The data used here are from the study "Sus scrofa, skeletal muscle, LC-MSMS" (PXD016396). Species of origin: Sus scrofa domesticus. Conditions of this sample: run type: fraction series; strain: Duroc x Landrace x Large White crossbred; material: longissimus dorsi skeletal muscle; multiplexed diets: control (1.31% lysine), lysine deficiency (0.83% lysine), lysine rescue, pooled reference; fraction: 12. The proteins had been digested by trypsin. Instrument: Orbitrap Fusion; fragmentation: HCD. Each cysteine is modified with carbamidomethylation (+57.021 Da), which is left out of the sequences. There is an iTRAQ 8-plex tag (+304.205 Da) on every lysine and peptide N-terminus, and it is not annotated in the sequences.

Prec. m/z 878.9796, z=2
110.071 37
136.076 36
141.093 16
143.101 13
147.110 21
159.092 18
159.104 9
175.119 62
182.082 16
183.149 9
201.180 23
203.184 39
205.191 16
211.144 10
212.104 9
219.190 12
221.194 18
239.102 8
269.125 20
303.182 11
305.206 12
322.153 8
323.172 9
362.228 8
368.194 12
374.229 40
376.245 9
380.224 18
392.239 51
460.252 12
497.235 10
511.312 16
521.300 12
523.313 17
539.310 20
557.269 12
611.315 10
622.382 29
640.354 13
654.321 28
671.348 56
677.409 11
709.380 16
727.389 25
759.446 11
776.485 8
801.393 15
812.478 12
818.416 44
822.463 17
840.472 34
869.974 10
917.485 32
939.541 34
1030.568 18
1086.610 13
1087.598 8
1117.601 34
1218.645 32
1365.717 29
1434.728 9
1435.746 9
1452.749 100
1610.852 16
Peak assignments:
175.12 y1
460.25 y4
671.35 y6
818.42 y7
917.49 y8
1030.57 y9
1117.60 y10
1218.65 y11
1365.72 y12
392.24 b1
539.31 b2
640.35 b3
727.39 b4
840.47 b5
939.54 b6
1086.61 b7
557.27 y5-NH3
654.32 y6-NH3
801.39 y7-NH3
521.30 b2-H2O
709.38 b4-H2O
822.46 b5-H2O
511.31 a2
812.48 a5
869.97 prec-H2O^2+
212.10 internal-PN
269.13 internal-PNG
368.19 internal-PNGV
497.24 internal-PNGVE
ID: SFTSLVFPNGVER - near certain
Mods: only the fixed ones
Formula: C73[13C]7H125N20[15N]O23
Matched intensity: 52%
Backbone bonds with an ion: 9 of 12
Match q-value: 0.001
Observed mass: 1755.945 Da